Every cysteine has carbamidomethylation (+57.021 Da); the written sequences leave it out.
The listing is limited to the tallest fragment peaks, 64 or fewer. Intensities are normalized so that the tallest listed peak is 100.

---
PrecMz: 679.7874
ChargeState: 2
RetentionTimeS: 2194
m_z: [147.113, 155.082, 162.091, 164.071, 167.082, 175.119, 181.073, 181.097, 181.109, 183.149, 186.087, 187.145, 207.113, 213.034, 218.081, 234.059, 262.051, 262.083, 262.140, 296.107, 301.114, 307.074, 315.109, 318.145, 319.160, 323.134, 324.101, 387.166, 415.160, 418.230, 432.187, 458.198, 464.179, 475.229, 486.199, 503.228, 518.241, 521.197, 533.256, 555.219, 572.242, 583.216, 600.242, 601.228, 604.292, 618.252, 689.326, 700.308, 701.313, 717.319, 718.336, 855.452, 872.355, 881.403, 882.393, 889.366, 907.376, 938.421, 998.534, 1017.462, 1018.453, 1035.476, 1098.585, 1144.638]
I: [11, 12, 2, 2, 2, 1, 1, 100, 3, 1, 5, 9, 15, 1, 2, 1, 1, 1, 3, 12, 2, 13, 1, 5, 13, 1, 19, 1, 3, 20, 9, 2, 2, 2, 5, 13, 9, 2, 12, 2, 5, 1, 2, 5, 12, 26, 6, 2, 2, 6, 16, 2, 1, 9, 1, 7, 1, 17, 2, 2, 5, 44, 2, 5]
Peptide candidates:
1. YCPGYNADVGDK: very strong
PTMs: only the fixed ones
Formula: C58H83N15O21S
Theoretical neutral mass: 1357.5609 Da
Bond coverage: 10 of 11
From protein: NADH dehydrogenase [ubiquinone] 1 alpha subcomplex subunit 10, mitochondrial (K9K3S9)
Observed mass: 1357.560 Da
Residues the ladder does not order: Y1-C2
Peak annotations: 1035.48 is y10, 618.25 is int(PGYNAD), 418.23 is y4, 324.10 is b2, 938.42 is y9, 718.34 is y7, 319.16 is y3, 503.23 is int(PGYNA), 155.08 is int(PG), 296.11 is a2, 533.26 is y5, 604.29 is y6, 147.11 is y1, 881.40 is y8, 518.24 is y10²⁺, 432.19 is int(PGYN), 318.15 is int(PGY), 186.09 is int(NA), 1018.45 is y10-NH3, 262.14 is y2, 1017.46 is y10-H2O, 301.11 is int(NAD), 701.31 is y7-NH3, 464.18 is int(YNAD)

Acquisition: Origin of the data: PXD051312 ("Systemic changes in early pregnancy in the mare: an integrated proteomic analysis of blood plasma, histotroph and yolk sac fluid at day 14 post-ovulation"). Sample species: Equus caballus. Peptides were produced with trypsin as the protease. Peptides were fragmented with HCD.